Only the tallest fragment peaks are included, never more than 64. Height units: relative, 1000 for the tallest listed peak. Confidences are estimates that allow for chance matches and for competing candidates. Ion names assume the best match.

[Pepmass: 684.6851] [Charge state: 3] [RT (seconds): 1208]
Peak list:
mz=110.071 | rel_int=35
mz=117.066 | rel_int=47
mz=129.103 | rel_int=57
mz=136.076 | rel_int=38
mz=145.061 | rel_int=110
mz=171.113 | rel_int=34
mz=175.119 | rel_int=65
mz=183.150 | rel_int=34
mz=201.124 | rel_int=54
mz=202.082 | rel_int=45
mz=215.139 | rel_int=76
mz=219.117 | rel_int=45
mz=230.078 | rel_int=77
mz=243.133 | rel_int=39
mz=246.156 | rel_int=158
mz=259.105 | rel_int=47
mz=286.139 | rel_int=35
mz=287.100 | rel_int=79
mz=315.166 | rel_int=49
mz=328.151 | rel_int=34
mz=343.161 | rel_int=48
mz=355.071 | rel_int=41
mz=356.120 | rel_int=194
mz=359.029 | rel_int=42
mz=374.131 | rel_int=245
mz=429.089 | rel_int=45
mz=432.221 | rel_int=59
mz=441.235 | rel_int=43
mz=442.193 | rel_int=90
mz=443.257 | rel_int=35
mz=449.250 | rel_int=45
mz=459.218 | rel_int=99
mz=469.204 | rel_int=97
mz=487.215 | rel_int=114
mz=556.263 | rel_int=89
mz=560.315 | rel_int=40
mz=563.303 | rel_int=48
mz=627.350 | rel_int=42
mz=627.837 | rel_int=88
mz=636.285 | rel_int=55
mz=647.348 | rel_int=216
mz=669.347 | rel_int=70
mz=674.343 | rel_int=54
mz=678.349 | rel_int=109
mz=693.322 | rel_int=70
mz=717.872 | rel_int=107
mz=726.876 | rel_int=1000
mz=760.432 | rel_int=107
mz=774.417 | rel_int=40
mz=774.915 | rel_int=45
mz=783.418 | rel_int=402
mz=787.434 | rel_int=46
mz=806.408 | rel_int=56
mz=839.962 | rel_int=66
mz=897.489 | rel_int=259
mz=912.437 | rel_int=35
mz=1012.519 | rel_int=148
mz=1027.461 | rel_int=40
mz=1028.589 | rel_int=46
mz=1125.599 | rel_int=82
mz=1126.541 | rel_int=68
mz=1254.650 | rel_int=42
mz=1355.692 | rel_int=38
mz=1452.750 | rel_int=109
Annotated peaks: 175.119: y1, 246.156: y2, 432.221: y4, 560.315: y5, 647.348: y6, 760.432: y7, 897.489: y8, 449.250: y8 2+, 1012.519: y9, 1125.599: y10, 563.303: y10 2+, 1254.650: y11, 1355.692: y12, 678.349: y12 2+, 1452.750: y13, 726.876: y13 2+, 783.418: y14 2+, 839.962: y15 2+, 145.061: b2, 202.082: b3, 259.105: b4, 374.131: b5, 487.215: b6, 669.347: y12-H2O 2+, 717.872: y13-H2O 2+, 774.417: y14-H2O 2+, 356.120: b5-H2O, 469.204: b6-H2O, 117.066: a2, 459.218: a6, 201.124: int IS, 215.139: int EL-CO, 230.078: int GGD, 243.133: int EL, 286.139: int GDI, 287.100: int GGGD, 315.166: int KGE, 328.151: int PTE, 343.161: int GGDI, 441.235: int LPTE, 556.263: int PTELD, 693.322: int PTELDH, 110.071: imm(H), 774.915: y14-H2O 2+ isotope
Peptide: SGGGDILPTELDHISKGEAR (prob. 99%)
Modifications: none
Molecular formula: C86H142N26O32
Precursor error: +2.5 ppm
Share of listed intensity explained: 83%
Backbone bonds with an ion: 17 of 19
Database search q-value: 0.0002
Source protein: Na(+)-translocating NADH-quinone reductase subunit F (nqrF, Q9X4Q8)
Observed mass: 2051.033 Da
Residues the ladder does not order: S1-G2, G17-E18

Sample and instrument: Organism of origin: Vibrio cholerae O1 biovar El Tor str. N16961. Sample details: strain: N16961; material: membrane fraction; fraction: gel band 10. Proteins were digested with trypsin. The mass spectrometer was Orbitrap Fusion Lumos.